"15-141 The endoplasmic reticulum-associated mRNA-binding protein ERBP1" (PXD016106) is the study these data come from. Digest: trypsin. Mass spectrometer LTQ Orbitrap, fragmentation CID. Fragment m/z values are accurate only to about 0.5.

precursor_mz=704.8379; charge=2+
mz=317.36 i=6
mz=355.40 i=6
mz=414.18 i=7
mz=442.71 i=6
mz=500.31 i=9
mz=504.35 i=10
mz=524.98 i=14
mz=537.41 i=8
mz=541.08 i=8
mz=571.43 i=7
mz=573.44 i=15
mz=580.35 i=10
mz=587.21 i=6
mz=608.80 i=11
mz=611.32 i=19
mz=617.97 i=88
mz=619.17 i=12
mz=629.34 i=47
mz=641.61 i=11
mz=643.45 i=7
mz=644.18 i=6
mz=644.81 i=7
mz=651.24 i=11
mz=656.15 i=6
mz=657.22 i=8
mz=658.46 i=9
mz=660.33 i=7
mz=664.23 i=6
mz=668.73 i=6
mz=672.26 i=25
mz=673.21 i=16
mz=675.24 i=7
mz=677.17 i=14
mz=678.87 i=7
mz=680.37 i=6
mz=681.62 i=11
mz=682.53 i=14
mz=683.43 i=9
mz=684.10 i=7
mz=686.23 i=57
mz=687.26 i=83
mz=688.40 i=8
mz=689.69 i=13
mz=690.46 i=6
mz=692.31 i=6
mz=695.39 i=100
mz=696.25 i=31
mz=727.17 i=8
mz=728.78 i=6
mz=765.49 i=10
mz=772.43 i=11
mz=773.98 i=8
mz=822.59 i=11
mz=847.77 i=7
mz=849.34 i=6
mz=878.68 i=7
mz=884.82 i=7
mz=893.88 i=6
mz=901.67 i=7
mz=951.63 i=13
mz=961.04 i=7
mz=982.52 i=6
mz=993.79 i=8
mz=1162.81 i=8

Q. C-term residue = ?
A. Arginine (R).

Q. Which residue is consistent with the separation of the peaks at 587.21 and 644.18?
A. The difference is 56.97, which corresponds to glycine (G), residue mass 57.02.

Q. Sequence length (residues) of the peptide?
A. Number of residues: 14.

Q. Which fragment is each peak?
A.
mz,ion
317.36,y3 +AAR
765.49,y7
822.59,y8 +G
951.63,y9 +E
617.97,y12(2+) +PDA
587.21,b6
644.18,b7 +G
500.31,y5-NH3
695.39,p-H2O(2+)

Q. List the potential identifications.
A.
1) SSPDAEGTFTVAAR (99%)